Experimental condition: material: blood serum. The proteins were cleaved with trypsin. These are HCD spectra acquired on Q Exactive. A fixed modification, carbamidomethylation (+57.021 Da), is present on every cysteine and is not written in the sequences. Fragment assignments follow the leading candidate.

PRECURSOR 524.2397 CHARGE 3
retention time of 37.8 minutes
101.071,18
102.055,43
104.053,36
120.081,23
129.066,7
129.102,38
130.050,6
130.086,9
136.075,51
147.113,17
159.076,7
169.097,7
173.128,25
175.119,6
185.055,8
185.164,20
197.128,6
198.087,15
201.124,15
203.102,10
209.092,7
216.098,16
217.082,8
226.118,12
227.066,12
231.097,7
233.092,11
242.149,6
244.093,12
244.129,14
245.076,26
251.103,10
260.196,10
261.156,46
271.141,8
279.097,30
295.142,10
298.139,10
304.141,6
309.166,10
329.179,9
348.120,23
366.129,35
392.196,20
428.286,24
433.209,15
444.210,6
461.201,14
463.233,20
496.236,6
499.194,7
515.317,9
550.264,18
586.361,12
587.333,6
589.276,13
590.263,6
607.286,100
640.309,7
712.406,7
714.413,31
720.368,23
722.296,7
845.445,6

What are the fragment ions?
101.071 is Q immonium, 102.055 is E immonium, 104.053 is M immonium, 129.102 is y1-H2O, 130.086 is y1-NH3, 136.075 is Y immonium, 147.113 is y1, 159.076 is SA internal, 173.128 is SL-CO internal, 198.087 is GSA-H2O internal, 201.124 is SL internal, 216.098 is GSA internal, 217.082 is DE-CO internal, 227.066 is DE-H2O internal, 242.149 is LQ internal, 244.093 is QD internal, 244.129 is y2-NH3, 245.076 is DE internal, 251.103 is a2, 261.156 is y2, 279.097 is b2, 295.142 is y6-H2O²⁺, 329.179 is SLQ internal, 348.120 is b3-H2O, 366.129 is b3, 392.196 is y3, 444.210 is DSLQ internal, 461.201 is b4-H2O, 463.233 is y4, 550.264 is y5, 589.276 is y6-H2O, 590.263 is y6-NH3, 607.286 is y6, 720.368 is y7, 722.296 is b6

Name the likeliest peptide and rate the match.
YDSLQDELGSAMNK, probability 0.99

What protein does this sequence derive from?
Leucine-rich repeat-containing protein DDB_G0290503 isoform X1 (LOC106569441, A0ABM3CUI0), residues 1420 to 1433.

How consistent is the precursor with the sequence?
Expected m/z 524.2400; deviation -0.5 ppm.

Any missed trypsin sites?
Count: 0.

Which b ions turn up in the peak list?
b2, b3 and b6.